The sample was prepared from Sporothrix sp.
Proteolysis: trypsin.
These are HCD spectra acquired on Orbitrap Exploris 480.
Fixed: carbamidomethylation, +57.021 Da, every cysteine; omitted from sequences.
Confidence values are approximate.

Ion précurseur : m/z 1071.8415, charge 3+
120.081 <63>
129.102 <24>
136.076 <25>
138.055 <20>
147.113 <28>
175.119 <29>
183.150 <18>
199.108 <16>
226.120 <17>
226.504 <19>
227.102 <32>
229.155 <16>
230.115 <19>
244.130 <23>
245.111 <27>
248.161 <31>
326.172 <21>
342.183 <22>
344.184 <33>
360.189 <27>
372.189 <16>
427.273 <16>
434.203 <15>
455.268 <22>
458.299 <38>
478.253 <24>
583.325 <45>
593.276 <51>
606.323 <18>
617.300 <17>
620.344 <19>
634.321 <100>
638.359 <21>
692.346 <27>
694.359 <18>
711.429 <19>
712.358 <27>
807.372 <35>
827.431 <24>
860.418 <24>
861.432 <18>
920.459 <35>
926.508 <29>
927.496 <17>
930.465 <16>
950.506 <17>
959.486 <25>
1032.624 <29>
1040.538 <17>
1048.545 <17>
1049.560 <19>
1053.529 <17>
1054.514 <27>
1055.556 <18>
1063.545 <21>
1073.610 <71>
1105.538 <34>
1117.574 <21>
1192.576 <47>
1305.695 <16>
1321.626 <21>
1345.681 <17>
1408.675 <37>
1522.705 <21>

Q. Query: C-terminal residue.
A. The residue is lysine (K).

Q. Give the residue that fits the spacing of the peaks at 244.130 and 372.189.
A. Observed 128.059, residue mass 128.059, matched to glutamine (Q).

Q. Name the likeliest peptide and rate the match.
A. KDQYVPEVSALDFAQNSESGQLDVDTETK
Probability correct: 99%

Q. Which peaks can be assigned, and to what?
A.
- 120.081: immonium F
- 129.102: y1-H2O+
- 136.076: immonium Y
- 147.113: y1+
- 226.120: b2-H2O+
- 227.102: b2-NH3+
- 244.130: b2+
- 248.161: y2+
- 326.172: internal VPE
- 372.189: b3+
- 478.253: y4+
- 593.276: y5+
- 606.323: a5+
- 617.300: b5-NH3+
- 634.321: b5+
- 692.346: y6+
- 807.372: y7+
- 860.418: b7+
- 920.459: y8+
- 959.486: b8+
- 1105.538: y10+
- 1117.574: b10+
- 1192.576: y11+
- 1321.626: y12+
- 1345.681: b12+
- 1522.705: y14+

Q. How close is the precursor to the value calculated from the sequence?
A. The theoretical m/z is 1071.8405, which gives an error of +0.9 ppm.

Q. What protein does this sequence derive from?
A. 40S ribosomal protein S17.e.B (RPS17B, A0ABP0B1J5, Sporothrix eucalyptigena), residues 81 to 109 (shared; other genes: 1).

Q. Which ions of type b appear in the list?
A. b2, b3, b5, b7, b8, b10 and b12.